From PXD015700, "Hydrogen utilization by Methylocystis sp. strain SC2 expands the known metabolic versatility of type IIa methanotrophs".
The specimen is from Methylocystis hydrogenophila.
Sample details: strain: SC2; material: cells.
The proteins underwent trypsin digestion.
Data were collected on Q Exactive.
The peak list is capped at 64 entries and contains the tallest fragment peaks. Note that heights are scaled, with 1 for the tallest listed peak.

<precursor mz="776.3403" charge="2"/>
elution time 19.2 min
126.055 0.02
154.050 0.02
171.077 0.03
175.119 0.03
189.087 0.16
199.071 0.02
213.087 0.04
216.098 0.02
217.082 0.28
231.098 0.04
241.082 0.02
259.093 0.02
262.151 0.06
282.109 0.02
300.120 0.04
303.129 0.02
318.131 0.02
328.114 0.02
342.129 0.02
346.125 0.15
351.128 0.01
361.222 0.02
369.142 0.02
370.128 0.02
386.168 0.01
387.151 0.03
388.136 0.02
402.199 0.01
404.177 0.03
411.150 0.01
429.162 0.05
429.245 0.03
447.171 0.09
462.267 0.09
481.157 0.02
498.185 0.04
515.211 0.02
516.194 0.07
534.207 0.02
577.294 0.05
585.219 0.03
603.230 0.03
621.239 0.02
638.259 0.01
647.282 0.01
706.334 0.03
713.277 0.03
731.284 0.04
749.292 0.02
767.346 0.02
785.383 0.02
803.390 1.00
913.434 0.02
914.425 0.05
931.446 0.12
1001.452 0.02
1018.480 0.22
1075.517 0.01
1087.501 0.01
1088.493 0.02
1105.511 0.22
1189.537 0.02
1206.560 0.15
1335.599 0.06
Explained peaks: y_1+ +R = 175.119, y_2+ +S = 262.151, y_3+ +V = 361.222, y_4+ +T = 462.267, y_5+ +D = 577.294, y_6+ +E = 706.334, y_7+ +P = 803.390, y_7++ = 402.199, y_8+ +Q = 931.446, y_9+ +S = 1018.480, y_10+ +S = 1105.511, y_11+ +T = 1206.560, y_12+ +E = 1335.599, b_2+ +SE = 217.082, b_3+ +E = 346.125, b_4+ +T = 447.171, b_5+ +S = 534.207, b_6+ +S = 621.239, b_7+ +Q = 749.292, y_7-H2O+ = 785.383, y_8-H2O+ = 913.434, y_8-NH3+ = 914.425, y_9-NH3+ = 1001.452, y_10-H2O+ = 1087.501, y_10-NH3+ = 1088.493, y_11-NH3+ = 1189.537, b_2-H2O+ = 199.071, b_3-H2O+ = 328.114, b_4-H2O+ = 429.162, b_5-H2O+ = 516.194, b_6-H2O+ = 603.230, b_7-H2O+ = 731.284, a_2+ = 189.087, a_3+ = 318.131, int. ET-H2O = 213.087, int. SQ = 216.098, int. ET = 231.098, int. EE-H2O = 241.082, int. EE = 259.093, int. SSQ = 303.129, int. PED = 342.129, int. TSSQ = 404.177
Assignment: SEETSSQPEDTVSR
Certainty: high, 99%
PTMs: none | Molecular formula: C60H98N18O30 | Calculated mass: 1550.6696 Da | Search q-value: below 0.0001 | Precursor neutral mass: 1550.666 Da | Stretches of unproven order: S1-E2